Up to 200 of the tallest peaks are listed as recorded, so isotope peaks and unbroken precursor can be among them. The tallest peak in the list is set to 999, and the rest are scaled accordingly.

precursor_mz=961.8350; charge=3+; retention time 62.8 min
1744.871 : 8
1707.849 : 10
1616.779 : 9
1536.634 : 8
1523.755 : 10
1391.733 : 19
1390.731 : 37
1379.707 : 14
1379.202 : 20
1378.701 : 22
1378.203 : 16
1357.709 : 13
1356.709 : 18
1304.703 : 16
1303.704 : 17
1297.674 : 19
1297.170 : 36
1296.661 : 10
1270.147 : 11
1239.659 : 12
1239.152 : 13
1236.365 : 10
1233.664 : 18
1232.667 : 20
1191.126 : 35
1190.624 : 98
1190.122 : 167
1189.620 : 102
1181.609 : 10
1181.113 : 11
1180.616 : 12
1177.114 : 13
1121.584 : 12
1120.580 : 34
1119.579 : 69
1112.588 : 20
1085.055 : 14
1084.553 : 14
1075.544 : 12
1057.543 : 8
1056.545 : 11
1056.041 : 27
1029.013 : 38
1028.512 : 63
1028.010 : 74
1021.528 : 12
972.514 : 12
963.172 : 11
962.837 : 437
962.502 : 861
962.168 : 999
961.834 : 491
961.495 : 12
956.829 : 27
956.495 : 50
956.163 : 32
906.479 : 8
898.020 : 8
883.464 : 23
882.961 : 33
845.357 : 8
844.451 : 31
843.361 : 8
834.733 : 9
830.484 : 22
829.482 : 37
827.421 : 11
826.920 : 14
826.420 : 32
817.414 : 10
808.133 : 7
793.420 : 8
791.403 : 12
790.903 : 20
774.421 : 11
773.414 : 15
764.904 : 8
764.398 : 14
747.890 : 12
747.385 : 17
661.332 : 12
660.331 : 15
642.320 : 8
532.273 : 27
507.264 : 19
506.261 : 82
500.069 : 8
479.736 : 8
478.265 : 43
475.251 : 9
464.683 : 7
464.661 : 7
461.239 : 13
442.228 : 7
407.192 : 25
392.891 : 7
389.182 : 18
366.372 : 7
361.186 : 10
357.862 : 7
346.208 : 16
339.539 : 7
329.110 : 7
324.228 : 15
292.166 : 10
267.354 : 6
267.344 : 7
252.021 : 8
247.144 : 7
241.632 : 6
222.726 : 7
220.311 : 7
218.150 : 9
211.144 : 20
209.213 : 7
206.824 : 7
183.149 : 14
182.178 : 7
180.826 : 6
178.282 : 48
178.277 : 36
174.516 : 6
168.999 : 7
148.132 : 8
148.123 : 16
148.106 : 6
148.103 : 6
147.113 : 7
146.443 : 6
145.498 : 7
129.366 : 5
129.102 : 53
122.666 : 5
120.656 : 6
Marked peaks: y1 +K = 147.11 | y2 +A = 218.15 | y3 +Q = 346.21 | y4 +E = 475.25 | y5 +G = 532.27 | y6 +Q = 660.33 | y7 +L = 773.41 | y8 +A = 844.45 | y9 +Q = 972.51 | y10 +F = 1119.58 | y11 +I = 1232.67 | y12 +A = 1303.70 | y13 +S = 1390.73 | y14^2+ +H = 764.40 | y19^2+ = 1028.01 | y20^2+ +L = 1084.55 | y22^2+ +PL = 1189.62 | y23^2+ +V = 1239.15 | y24^2+ +D = 1296.66 | y25^2+ +Y = 1378.20 | b2 +KY = 292.17 | b3 +D = 407.19 | b4 +V = 506.26 | b7 +PLL = 829.48 | b12 = 1356.71 | b13^2+ +H = 747.39 | b14^2+ +S = 790.90 | b15^2+ +A = 826.42 | b16^2+ +I = 882.96 | b19^2+ +FQA = 1056.04 | b20^2+ +L = 1112.59 | y1-18 = 129.10 | y6-18 = 642.32 | y20-18^2+ = 1075.54 | y22-18^2+ = 1180.62 | b3-18 = 389.18 | b15-18^2+ = 817.41 | a4 = 478.27 | p-17^3+ = 956.16 | p^3+ = 961.83 | internal PL-28 = 183.15 | internal PL = 211.14 | internal PLL = 324.23 | b4 M+1 = 507.26 | y6 M+1 = 661.33 | b13^2+ M+1 = 747.89 | y14^2+ M+1 = 764.90 | y7 M+1 = 774.42 | b14^2+ M+1 = 791.40 | b15^2+ M+1 = 826.92 | b15^2+ M+2 = 827.42 | b7 M+1 = 830.48 | b16^2+ M+1 = 883.46 | p-17^3+ M+1 = 956.50 | p-17^3+ M+2 = 956.83 | p^3+ M+1 = 962.17 | p^3+ M+2 = 962.50 | p^3+ M+3 = 962.84 | y19^2+ M+1 = 1028.51 | y19^2+ M+2 = 1029.01 | b19^2+ M+1 = 1056.55 | y20^2+ M+1 = 1085.06 | y10 M+1 = 1120.58 | y10 M+2 = 1121.58 | y22-18^2+ M+1 = 1181.11 | y22-18^2+ M+2 = 1181.61 | y22^2+ M+1 = 1190.12 | y22^2+ M+2 = 1190.62 | y22^2+ M+3 = 1191.13 | y11 M+1 = 1233.66 | y23^2+ M+1 = 1239.66 | y12 M+1 = 1304.70 | b12 M+1 = 1357.71 | y25^2+ M+1 = 1378.70 | y25^2+ M+2 = 1379.20 | y25^2+ M+3 = 1379.71 | y13 M+1 = 1391.73
Top hit: KYDVPLLPVDSEHSAIFQALQGEQAK [99%]
Modified residues: none; Monoisotopic mass: 2882.4814 Da; Precursor mass error: +0.6 ppm; Protein match: 1-deoxy-D-xylulose 5-phosphate reductoisomerase (dxr, O31753); Protein positions: 139-164; Taxon: Bacillus subtilis; Residues the ladder does not order: P5-L6, P8-E12

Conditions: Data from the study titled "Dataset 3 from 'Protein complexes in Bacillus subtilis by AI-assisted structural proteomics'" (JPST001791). Species: Bacillus subtilis subsp. subtilis str. 168. Conditions of this sample: strain: 168; material: cells, soluble proteome; treatment: in-cell crosslinking with DSSO; extract: crosslinked peptides enriched by cation exchange and size exclusion chromatography. Proteins were digested with trypsin. MS instrument: Orbitrap Fusion Lumos.